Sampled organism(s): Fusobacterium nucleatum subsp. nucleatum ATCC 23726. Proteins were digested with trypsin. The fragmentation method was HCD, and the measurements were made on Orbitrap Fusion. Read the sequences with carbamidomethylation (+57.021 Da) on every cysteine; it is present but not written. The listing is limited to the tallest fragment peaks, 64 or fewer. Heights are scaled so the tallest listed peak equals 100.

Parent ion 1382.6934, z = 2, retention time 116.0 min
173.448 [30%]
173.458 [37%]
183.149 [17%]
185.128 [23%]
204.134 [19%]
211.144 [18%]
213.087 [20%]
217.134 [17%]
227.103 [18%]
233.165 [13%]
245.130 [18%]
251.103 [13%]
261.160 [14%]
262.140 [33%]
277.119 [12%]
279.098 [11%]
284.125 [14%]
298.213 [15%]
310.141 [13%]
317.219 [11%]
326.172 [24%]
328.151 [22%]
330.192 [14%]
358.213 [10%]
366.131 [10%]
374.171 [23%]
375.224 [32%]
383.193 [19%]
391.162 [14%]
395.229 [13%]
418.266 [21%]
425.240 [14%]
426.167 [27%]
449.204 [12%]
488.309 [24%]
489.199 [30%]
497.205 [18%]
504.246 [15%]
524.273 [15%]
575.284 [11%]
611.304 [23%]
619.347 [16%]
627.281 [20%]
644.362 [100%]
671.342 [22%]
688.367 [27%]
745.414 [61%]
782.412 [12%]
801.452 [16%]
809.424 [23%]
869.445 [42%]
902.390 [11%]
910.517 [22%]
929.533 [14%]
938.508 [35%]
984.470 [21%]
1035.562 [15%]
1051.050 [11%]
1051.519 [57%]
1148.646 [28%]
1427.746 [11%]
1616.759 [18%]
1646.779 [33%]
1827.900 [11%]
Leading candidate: LALFENIHPIPEGVSYN(deam)SYMLLDK
Confidence: very strong
Close rivals: -
Modified residues: deamidation on N17
Formula: C128H194N28O38S
Precursor error: -3.9 ppm
Intensity explained: 35%
Backbone bonds with an ion: 14 of 23
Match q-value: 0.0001
From protein: Metallo-beta-lactamase domain protein (HMPREF0397_1186, D5RDA1)
Location: 21-44
Peak assignments: y2 +DK 262.140 | y3 +L 375.224 | y4 +L 488.309 | y5 +M 619.347 | y6 +Y 782.412 | y7 +S 869.445 | y8 +N(deam) 984.470 | y14 1616.759 | b2 +LA 185.128 | b3 +L 298.213 | b6 +FEN 688.367 | b7 +I 801.452 | b8 +H 938.508 | b9 +P 1035.562 | b10 +I 1148.646 | b6-NH3 671.342 | a8 910.517 | int(PEG) 284.125 | int(MLL) 358.213 | int(SYN(deam)) 366.131 | int(PEGV) 383.193 | int(FEN) 391.162 | int(LFEN) 504.246